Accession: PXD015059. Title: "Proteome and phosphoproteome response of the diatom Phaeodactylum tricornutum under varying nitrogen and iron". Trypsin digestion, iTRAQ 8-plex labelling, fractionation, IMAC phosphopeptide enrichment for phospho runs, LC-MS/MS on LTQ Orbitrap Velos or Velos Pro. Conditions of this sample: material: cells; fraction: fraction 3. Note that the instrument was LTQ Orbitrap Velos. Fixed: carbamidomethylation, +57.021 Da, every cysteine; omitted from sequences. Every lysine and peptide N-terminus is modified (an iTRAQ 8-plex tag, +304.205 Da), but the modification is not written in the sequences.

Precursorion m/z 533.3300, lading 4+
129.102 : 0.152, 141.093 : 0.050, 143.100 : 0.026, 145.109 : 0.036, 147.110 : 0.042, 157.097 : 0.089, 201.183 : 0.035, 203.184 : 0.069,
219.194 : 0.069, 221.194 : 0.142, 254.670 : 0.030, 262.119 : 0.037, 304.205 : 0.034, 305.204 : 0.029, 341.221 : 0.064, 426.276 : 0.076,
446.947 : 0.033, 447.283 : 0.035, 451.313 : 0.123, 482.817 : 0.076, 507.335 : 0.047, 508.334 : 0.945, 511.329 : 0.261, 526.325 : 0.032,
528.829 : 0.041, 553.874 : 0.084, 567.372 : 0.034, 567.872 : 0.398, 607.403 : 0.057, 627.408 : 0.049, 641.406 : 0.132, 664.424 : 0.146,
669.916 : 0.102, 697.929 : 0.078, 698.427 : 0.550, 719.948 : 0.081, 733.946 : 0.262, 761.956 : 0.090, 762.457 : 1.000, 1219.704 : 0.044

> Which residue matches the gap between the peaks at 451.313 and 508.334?
Gap 57.021: glycine (G), residue mass 57.021.

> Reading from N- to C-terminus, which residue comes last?
Lysine, symbol K.

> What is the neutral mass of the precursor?
The calculation (m/z − 1.00728) × 4 returns 2129.291 Da.

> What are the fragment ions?
762.457 b11^2 | 508.334 y2 | 698.427 b9^2 | 567.872 b6^2 | 733.946 b10^2 | 511.329 b5^2 | 129.102 GV-CO internal | 664.424 y4 | 641.406 b7^2 | 451.313 y1 | 669.916 b8^2 | 157.097 GV internal | 482.817 b4^2 | 426.276 b3^2 | 607.403 y3 | 528.829 precursor-H2O^4 | 262.119 FGG internal | 304.205 y3^2 | 254.670 y2^2

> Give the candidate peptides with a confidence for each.
GGKIGLFGGAGVGK 0.99

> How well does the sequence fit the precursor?
The calculated value is m/z 533.3345, and the resulting error is -8.4 ppm.

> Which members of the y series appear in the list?
y1, y2, y3 and y4.

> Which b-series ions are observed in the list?
b3, b4, b5, b6, b7, b8, b9, b10 and b11.

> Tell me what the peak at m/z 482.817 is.
The identity of the m/z 482.817 peak is b4^2: the first 4 residues (GGKI), charge 2+.